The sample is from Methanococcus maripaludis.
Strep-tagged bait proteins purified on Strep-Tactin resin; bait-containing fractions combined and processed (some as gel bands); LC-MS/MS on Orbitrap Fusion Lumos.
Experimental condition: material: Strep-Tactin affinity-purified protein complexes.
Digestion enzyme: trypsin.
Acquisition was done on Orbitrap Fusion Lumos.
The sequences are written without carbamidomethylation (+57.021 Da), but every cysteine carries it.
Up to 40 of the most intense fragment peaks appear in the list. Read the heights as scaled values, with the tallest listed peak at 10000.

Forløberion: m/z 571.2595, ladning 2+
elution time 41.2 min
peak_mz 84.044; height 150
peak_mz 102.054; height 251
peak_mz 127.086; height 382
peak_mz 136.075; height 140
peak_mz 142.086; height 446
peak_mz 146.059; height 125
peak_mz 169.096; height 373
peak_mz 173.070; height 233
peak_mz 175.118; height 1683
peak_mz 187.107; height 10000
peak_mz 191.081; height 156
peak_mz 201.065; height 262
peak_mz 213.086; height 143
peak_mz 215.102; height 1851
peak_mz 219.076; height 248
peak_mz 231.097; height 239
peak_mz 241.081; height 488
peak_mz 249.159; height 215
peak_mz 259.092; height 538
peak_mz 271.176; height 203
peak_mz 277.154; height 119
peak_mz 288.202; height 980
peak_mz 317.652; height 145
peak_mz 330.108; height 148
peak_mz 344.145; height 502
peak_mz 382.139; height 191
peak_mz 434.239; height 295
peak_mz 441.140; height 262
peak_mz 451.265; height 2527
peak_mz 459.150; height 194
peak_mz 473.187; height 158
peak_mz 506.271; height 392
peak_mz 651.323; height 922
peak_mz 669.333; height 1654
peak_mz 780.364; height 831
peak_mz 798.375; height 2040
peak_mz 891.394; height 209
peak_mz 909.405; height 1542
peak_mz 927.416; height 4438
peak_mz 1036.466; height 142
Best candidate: DVEEW[Dioxidation]YIR - probable, 90%
Mods: dioxidation on W5
Theoretical neutral mass: 1140.5088 Da
Precursor mass error: -3.8 ppm
Bond coverage: 6 of 7
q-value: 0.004
Neutral mass: 1140.504 Da
Order not shown by the fragments: D1-V2
Matched peaks:
m/z 187.107: a2
m/z 927.416: y6
m/z 451.265: y3
m/z 798.375: y5
m/z 215.102: b2
m/z 175.118: y1
m/z 669.333: y4
m/z 909.405: y6-H2O
m/z 288.202: y2
m/z 651.323: y4-H2O
m/z 780.364: y5-H2O
m/z 259.092: int(EE)
m/z 344.145: b3
m/z 241.081: int(EE-H2O)
m/z 434.239: y3-NH3
m/z 102.054: immonium E
m/z 231.097: int(EE-CO)
m/z 249.159: int(YI-CO)
m/z 271.176: y2-NH3
m/z 382.139: int(W[Dioxidation]Y)
m/z 473.187: b4
m/z 84.044: immonium E-H2O
m/z 136.075: immonium Y
m/z 277.154: int(YI)